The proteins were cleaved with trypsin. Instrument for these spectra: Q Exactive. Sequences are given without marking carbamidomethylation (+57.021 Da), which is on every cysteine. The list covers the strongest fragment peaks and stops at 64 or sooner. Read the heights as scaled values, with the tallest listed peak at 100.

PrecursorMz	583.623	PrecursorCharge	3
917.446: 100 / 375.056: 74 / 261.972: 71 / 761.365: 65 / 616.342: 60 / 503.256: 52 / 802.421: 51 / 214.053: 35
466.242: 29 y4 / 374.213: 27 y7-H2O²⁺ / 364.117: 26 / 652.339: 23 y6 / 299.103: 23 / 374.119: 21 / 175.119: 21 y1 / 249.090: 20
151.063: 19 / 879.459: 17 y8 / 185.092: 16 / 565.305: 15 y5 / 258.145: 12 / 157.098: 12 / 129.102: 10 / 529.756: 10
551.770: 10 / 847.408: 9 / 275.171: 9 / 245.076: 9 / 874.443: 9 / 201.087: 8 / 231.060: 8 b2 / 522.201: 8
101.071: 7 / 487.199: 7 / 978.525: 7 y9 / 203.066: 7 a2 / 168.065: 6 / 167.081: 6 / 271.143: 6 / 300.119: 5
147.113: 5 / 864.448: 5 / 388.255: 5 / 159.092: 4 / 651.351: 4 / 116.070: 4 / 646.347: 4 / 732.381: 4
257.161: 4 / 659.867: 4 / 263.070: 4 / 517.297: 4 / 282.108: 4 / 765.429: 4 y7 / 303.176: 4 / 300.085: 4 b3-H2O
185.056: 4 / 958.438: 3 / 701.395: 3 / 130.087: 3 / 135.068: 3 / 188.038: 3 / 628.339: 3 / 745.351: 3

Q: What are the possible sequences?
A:
1. DDSNPNKVNLSVGAYR	0.99
Another precursor seems to contribute: TM(ox)DWIEAQR/2 at m/z 583.27, with b2 at 249.09, y2 at 303.18, b3 at 364.12, y4 at 503.26, y5 at 616.34, y6 at 802.42, y7 at 917.45